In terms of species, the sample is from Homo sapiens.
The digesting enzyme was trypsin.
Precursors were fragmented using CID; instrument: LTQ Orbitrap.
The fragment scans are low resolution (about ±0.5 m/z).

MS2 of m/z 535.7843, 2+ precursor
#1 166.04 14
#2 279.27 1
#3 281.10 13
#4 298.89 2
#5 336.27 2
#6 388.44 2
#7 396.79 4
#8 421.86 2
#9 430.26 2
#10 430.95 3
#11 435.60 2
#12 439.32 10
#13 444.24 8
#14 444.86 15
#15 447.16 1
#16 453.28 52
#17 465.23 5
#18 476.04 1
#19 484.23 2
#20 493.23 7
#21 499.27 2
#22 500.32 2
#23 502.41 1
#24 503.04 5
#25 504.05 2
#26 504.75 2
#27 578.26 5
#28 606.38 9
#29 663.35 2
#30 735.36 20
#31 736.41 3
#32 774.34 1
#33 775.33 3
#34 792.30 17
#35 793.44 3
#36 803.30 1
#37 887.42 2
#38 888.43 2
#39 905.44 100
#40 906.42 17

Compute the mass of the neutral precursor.
Using (m/z − 1.00728) × 2, the mass is 1069.554 Da.

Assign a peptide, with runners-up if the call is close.
1. NHLQLEGLF, probability 99%

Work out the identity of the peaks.
y1 (166.04), y3 (336.27), b7²⁺ (396.79), y4-H2O (447.16), b8²⁺ (453.28), b4 (493.23), b5 (606.38), b6 (735.36), b6 M+1 (736.41), b7-H2O (774.34), b7-NH3 (775.33), b7 (792.30), b7 M+1 (793.44), b8-H2O (887.42), b8 (905.44), b8 M+1 (906.42)